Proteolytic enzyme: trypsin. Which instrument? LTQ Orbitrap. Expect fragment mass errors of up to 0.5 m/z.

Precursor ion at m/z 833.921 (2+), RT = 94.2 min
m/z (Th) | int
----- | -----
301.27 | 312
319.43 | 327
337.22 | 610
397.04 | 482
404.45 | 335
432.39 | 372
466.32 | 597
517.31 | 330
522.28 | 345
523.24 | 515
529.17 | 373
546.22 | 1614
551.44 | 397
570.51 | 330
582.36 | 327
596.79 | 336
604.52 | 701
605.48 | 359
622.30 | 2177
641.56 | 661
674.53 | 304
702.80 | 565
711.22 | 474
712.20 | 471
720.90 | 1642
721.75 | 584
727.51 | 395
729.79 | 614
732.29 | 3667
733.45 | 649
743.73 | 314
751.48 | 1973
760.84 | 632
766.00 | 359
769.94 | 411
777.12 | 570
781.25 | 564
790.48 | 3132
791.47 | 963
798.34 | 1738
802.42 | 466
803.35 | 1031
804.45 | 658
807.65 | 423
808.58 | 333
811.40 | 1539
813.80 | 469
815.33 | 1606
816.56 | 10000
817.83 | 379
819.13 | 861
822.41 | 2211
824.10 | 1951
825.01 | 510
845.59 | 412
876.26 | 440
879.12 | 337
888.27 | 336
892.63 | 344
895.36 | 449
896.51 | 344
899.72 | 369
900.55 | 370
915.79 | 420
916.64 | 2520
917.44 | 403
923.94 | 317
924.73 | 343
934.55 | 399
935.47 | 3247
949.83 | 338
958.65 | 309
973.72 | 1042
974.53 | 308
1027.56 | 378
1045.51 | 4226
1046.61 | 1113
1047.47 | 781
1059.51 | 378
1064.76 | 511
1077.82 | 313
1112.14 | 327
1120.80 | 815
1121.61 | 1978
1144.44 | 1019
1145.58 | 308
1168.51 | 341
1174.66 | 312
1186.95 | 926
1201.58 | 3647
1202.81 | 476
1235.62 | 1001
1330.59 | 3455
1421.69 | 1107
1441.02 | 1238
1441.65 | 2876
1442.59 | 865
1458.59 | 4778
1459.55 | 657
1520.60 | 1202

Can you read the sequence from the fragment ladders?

The precursor sits at m/z 833.921 with charge 2+, so the neutral mass is 1665.827 Da.

y series, C-terminal residue first, counted from water plus a proton (19.018):
y? 432.39: +413.37 = a gap that this step does not resolve
y? 546.22: +113.83 = N
y? 732.29: +186.07 = W
y? 845.59: +113.30 = L/I
y? 916.64: +71.05 = A
y? 1045.51: +128.87 = E
y? 1144.44: +98.93 = V
y? 1201.58: +57.14 = G
y? 1330.59: +129.01 = E
y? 1458.59: +128.00 = K/Q
Beyond the last y ion, up to the whole peptide (MH+): 208.24 = a gap (could be A + H, in either order)

The b-ion series, read from the N-terminus, with a start of 1.007 (one proton):
b? 337.22: +336.21 = a gap that this step does not resolve
b? 466.32: +129.10 = E
b? 523.24: +56.92 = G
b? 622.30: +99.06 = V
b? 751.48: +129.18 = E
b? 822.41: +70.93 = A
b? 935.47: +113.06 = L/I
b? 1121.61: +186.14 = W
b? 1235.62: +114.01 = N
b? 1421.69: +186.07 = W
b? 1520.60: +98.91 = V
Delta mass, final b ion to full peptide (MH+ minus water): 128.22 = K/Q

Combined: <208.24>(K/Q)EGVEALWNWV(K/Q). These steps give only the mass of each gap. L is written for L/I.

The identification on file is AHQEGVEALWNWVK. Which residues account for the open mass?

- AH: calculated 208.096, observed 208.24
The peptide's calculated mass is 1665.826 Da.

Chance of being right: 99%
Peak labels: y(3) +WVK 432.39, y(4) +N 546.22, y(5) +W 732.29, y(6) +L 845.59, y(7) +A 916.64, y(8) +E 1045.51, y(9) +V 1144.44, y(10) +G 1201.58, y(11) +E 1330.59, y(12) +Q 1458.59, y(13)++ +H 798.34, b(3) +AHQ 337.22, b(4) +E 466.32, b(5) +G 523.24, b(6) +V 622.30, b(7) +E 751.48, b(8) +A 822.41, b(9) +L 935.47, b(10) +W 1121.61, b(11) +N 1235.62, b(12) +W 1421.69, b(13) +V 1520.60, y(4)-NH3 529.17, y(8)-H2O 1027.56, y(12)-NH3 1441.65, y(12)-H2O++ 720.90, y(8) M+1 1046.61, y(9) M+1 1145.58, y(12)-NH3 M+1 1442.59, y(12) M+1 1459.55